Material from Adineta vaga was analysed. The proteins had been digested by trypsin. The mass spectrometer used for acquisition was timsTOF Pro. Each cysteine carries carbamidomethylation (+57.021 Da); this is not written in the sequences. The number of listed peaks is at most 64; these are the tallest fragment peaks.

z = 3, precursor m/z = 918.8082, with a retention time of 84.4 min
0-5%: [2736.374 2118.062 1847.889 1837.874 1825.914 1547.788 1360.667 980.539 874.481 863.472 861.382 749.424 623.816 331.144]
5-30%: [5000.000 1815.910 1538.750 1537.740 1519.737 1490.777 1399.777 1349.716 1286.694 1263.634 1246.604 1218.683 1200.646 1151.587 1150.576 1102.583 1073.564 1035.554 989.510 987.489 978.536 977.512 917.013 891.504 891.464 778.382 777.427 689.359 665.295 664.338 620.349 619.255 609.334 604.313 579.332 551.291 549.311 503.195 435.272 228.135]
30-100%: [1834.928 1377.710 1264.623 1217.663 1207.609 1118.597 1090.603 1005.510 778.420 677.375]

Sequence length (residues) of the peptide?
Residue count: 26.

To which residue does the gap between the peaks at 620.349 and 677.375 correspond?
Gap: 57.026 | Match: glycine (G) | Residue mass: 57.021

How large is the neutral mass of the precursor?
2753.403 Da, found by subtracting 1.00728 from the m/z and multiplying the difference by 3.

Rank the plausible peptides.
#1 NLIEHGINNIVCIGGDGSLTGANLFR, probability 99%

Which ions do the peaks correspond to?
228.135 b2, 331.144 int(CIG), 435.272 y3, 549.311 y4, 551.291 b10-NH3²⁺, 604.313 y12²⁺, 609.334 b11²⁺, 620.349 y5, 623.816 y13-H2O²⁺, 664.338 b6, 677.375 y6, 689.359 b12²⁺, 777.427 b7, 778.420 y7, 863.472 a8, 874.481 y8-NH3, 891.464 b8, 891.504 y8, 977.512 a9, 978.536 y9, 987.489 b9-H2O, 989.510 y19²⁺, 1005.510 b9, 1035.554 y10, 1090.603 a10, 1118.597 b10, 1150.576 y11, 1151.587 b23-H2O²⁺, 1200.646 b11-NH3, 1207.609 y12, 1217.663 b11, 1246.604 y13-H2O, 1264.623 y13, 1360.667 b12-NH3, 1377.710 b12, 1490.777 b13, 1519.737 y15-H2O, 1537.740 y15, 1547.788 b14, 2118.062 b21-NH3

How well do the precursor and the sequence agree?
Calc. m/z 918.8046, error +3.9 ppm.

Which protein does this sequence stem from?
ATP-dependent 6-phosphofructokinase (BJG266_LOCUS17033, A0A814IEF9, Adineta steineri), residues 177 to 202 (other genes whose proteins hold it: 1).

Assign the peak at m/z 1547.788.
At m/z 1547.788 the ion is b14, which denotes the first 14 residues (NLIEHGINNIVCIG), charge 1+.